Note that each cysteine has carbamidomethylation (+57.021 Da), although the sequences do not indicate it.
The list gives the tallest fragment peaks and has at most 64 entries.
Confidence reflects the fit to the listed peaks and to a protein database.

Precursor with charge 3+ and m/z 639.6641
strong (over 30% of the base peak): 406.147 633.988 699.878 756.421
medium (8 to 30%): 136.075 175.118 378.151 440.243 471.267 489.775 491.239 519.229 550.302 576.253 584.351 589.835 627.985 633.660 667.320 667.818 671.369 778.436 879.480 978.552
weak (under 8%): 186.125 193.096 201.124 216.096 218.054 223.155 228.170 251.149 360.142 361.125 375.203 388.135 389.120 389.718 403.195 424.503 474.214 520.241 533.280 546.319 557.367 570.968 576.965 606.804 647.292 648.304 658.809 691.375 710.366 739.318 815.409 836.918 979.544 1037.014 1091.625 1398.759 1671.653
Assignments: none
Best candidate: unidentified
Observed mass: 1915.970 Da

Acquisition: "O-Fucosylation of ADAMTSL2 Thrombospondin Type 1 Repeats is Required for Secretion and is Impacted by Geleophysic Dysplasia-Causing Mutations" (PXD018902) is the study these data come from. The biological source of the sample is Mus musculus. Conditions of this sample: strain: HEK293T (expression host); material: purified recombinant ADAMTSL2-Myc-6xHis protein. The proteins underwent trypsin digestion. Data were collected with HCD fragmentation on Q Exactive.